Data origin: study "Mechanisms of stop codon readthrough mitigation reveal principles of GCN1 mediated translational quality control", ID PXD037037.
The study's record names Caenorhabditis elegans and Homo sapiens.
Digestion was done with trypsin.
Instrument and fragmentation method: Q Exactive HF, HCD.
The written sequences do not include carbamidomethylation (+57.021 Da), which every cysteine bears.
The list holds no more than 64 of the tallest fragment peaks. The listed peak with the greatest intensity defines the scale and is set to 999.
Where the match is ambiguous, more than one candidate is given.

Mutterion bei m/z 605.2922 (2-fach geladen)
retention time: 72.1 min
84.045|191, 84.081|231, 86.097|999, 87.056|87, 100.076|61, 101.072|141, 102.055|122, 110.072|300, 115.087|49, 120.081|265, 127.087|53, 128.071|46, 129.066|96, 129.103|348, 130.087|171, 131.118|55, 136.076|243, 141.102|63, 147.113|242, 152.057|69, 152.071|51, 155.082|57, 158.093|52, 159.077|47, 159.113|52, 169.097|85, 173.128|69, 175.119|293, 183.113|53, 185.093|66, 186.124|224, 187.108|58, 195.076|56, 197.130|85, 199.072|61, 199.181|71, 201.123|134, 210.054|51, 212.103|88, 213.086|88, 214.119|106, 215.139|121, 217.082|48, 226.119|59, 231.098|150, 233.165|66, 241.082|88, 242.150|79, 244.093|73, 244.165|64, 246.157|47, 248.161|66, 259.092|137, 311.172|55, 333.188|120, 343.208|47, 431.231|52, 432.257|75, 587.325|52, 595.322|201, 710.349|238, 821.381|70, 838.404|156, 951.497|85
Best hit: EELQDYVSAR
How sure: 0.99
Competing matches: none in contention
PTMs: none
Elemental formula: C51H80N14O20
Calculated monoisotopic mass: 1208.5673 Da
Precursor error: +2.1 ppm
Backbone bonds with an ion: 8 of 9
Source protein: Dynein heavy chain, cytoplasmic (dhc-1, Q19020)
Location: 2830-2839
Order not shown by the fragments: none
Assigned peaks:
y1 175.119
y2 246.157
y3 333.188
y4 432.257
y5 595.322
y6 710.349
y7 838.404
y8 951.497
b2 259.092
y1-17 158.093
y7-17 821.381
b2-18 241.082
a1 102.055
a2 231.098
imm(E-18) 84.045
imm(L/I) 86.097
imm(Q) 101.072
imm(Y) 136.076